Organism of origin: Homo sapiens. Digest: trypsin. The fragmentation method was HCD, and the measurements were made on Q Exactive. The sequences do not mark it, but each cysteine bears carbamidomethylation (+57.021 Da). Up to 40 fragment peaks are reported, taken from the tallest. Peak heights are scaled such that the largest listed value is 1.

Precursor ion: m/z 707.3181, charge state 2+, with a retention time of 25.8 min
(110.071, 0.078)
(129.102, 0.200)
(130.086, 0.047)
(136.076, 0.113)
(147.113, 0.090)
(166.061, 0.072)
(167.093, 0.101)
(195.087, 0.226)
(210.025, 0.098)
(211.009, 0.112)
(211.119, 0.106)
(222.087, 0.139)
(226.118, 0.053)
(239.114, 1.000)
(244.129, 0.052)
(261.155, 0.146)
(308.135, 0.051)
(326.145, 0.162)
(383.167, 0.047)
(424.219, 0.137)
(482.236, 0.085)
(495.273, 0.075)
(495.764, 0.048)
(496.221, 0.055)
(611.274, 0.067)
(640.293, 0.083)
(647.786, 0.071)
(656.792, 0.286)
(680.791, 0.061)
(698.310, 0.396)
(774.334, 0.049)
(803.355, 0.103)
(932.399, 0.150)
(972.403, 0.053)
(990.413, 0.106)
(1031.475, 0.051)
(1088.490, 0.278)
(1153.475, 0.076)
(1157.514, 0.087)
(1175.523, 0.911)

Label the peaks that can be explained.
110.071 (immonium H), 129.102 (y1-H2O), 130.086 (y1-NH3), 136.076 (immonium Y), 147.113 (y1), 211.119 (a2), 239.114 (b2), 244.129 (y2-NH3), 261.155 (y2), 308.135 (b3-H2O), 326.145 (b3), 383.167 (b4), 424.219 (y3), 482.236 (b5), 611.274 (b6), 640.293 (y5), 647.786 (y11-H2O(2+)), 656.792 (y11(2+)), 698.310 (parent-H2O(2+)), 774.334 (b7), 803.355 (y6), 932.399 (y7), 972.403 (b9-H2O), 990.413 (b9), 1031.475 (y8), 1088.490 (y9), 1153.475 (b10), 1157.514 (y10-H2O), 1175.523 (y10)

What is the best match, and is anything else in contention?
1. THSGVEYSEYNK | 99%